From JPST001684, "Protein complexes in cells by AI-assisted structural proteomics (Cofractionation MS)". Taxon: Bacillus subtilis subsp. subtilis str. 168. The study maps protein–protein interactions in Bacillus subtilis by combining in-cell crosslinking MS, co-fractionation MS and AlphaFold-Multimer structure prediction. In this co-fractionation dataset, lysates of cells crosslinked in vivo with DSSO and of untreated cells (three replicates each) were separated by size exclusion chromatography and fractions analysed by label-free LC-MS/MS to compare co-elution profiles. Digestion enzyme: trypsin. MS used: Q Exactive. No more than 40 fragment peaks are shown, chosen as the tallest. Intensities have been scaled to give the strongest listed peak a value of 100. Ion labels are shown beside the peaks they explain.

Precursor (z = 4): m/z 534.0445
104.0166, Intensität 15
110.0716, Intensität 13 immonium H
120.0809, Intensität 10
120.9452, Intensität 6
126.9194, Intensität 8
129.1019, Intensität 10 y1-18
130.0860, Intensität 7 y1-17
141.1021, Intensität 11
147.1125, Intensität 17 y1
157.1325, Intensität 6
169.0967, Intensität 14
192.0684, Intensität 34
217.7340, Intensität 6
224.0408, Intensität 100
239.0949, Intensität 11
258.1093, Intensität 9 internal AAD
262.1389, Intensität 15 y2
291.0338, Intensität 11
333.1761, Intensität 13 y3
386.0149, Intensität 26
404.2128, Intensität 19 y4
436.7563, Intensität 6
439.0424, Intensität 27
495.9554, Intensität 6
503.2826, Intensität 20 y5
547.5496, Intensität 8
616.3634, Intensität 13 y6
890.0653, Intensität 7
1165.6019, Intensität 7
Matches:
1) HKLTAQEIEDAPAIIVAADK - good, 90%
PTMs: none | Formula: C94H157N25O31 | Calculated monoisotopic mass: 2132.1477 Da | Mass error: +0.5 ppm | Intensity explained: 30% | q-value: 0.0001 | Source protein: PTS system fructose-specific EIIABC component (fruA, P71012) | Residues: 215-234 | Protein's organism: Bacillus subtilis | Residues whose order the peaks leave open: H1-I14